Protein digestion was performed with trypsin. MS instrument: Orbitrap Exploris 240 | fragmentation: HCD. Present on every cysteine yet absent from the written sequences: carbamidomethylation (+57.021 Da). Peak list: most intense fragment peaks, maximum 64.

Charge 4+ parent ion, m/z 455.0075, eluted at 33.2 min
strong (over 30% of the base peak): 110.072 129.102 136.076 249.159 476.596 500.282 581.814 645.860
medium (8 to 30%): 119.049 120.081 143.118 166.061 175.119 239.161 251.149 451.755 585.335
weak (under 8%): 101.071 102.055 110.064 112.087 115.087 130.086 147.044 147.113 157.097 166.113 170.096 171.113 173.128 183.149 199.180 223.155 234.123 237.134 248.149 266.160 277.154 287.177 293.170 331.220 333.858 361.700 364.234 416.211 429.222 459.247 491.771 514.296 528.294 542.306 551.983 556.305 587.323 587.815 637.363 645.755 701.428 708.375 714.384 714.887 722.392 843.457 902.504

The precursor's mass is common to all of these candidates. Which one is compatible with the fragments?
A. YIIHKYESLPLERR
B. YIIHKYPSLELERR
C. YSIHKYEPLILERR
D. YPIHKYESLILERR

Choose B, YIIHKYPSLELERR. Count the b and y ions that match: 13 for A, 15 for B, 5 for C and 5 for D.

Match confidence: 99%
Assigned peaks:
E immonium: 102.055
H immonium: 110.072
R-NH3 immonium: 112.087
Y immonium: 136.076
y2²⁺: 166.113
y1: 175.119
int(IH-CO): 223.155
a2: 249.159
int(IH): 251.149
int(HK): 266.160
b2: 277.154
y4²⁺: 287.177
y2: 331.220
y8³⁺: 333.858
int(IIH): 364.234
int(HKY): 429.222
y7²⁺: 451.755
y11³⁺: 476.596
y8-NH3²⁺: 491.771
y8²⁺: 500.282
y12³⁺: 514.296
int(IHKY): 542.306
y13³⁺: 551.983
y9²⁺: 581.814
y10²⁺: 645.860
y11²⁺: 714.384
y11²⁺ isotope: 714.887
y7: 902.504